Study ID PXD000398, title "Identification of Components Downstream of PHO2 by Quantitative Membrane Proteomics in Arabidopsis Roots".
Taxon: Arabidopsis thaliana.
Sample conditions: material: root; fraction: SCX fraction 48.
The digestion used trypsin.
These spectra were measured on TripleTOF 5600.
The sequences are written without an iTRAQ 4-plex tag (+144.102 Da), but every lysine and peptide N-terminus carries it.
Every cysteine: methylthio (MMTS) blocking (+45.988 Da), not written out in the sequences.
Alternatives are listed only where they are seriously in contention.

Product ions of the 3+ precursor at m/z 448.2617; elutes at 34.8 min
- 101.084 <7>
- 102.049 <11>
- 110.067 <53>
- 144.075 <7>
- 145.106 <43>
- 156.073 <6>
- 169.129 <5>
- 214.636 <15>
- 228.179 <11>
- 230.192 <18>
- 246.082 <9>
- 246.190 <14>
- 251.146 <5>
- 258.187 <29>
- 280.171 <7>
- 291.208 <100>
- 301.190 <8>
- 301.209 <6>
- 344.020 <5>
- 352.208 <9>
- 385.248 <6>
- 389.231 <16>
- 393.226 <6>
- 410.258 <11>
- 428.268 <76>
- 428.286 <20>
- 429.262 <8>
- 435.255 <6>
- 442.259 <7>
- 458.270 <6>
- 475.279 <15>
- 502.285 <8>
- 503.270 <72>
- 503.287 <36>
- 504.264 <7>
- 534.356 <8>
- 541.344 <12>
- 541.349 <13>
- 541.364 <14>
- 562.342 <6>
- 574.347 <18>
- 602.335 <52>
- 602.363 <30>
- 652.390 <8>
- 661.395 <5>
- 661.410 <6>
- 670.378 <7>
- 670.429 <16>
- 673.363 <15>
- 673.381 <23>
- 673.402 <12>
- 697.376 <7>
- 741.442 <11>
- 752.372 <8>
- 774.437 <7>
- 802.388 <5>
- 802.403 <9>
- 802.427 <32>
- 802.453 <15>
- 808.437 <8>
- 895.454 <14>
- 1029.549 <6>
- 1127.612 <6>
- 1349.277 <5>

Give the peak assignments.
b2 389.231
y2-H2O 410.258
y2 428.268
precursor-H2O^3 442.259
a3 475.279
b3 503.270
y3 541.364
a4 574.347
b4 602.335
y4-H2O 652.390
b5 673.381
y5 741.442
b6 802.427

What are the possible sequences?
LMNVAEIHK (0.99)